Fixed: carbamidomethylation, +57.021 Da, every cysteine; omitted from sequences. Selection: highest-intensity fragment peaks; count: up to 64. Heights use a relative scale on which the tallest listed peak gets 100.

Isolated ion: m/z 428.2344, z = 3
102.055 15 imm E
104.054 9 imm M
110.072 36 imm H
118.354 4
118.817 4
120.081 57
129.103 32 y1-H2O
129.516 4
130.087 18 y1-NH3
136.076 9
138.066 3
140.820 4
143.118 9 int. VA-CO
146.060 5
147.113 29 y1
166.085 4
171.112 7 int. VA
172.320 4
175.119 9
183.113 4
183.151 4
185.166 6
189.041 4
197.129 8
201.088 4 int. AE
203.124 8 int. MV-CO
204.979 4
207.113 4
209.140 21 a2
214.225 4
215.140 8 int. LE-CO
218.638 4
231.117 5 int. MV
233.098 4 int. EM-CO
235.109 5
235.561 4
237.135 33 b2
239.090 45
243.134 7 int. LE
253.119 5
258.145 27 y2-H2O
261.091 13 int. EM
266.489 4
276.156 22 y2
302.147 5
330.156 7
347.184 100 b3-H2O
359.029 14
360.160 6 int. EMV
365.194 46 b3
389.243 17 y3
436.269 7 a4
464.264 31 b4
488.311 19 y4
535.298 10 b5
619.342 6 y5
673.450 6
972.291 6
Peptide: HVQVAEMVLEK, probability 0.99
Modifications: none
Molecular formula: C56H95N15O17S
Calculated mass: 1281.6751 Da
Intensity explained: 69%
Bonds covered: 9 of 10
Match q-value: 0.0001

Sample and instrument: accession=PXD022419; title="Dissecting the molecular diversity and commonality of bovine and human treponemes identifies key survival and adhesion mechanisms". Recorded for this sample: organism: Treponema sp. T19; material: cell pellet. Digestion protease: trypsin. Instrument used: Q Exactive.